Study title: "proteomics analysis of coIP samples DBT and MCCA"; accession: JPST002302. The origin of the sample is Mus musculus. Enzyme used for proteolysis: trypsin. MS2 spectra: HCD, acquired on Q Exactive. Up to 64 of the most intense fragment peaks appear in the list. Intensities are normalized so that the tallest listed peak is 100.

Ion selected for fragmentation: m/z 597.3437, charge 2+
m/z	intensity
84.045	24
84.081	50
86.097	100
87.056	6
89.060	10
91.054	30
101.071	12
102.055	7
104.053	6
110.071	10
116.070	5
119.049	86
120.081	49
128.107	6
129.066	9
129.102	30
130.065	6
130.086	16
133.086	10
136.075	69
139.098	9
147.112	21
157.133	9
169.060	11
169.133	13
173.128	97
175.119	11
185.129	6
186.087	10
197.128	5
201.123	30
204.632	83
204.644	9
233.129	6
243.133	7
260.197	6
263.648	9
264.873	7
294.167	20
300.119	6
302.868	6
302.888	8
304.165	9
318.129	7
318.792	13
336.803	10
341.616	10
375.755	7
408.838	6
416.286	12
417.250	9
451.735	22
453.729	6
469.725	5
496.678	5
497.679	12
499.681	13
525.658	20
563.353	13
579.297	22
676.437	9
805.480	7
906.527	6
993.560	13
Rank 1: SLSTELFK(+27.99)LK
Est. probability: 0.35
Lower-ranked matches: SLSTELFK(+27.99)IK (confidence 0.35)
The I/L forms fit the peaks equally well.
Observed mass: 1192.673 Da
Ion assignments (top candidate): imm E-H2O at 84.05, imm K-NH3 at 84.08, imm L/I at 86.10, imm E at 102.06, imm F at 120.08, y1-H2O at 129.10, y1-NH3 at 130.09, y1 at 147.11, a2 at 173.13, b2 at 201.12, y2 at 260.20, internal STE-H2O at 300.12, internal STE at 318.13, y3 at 416.29, internal LFK(+27.99) at 417.25, y4 at 563.35, y5 at 676.44, y6 at 805.48, y7 at 906.53, y8 at 993.56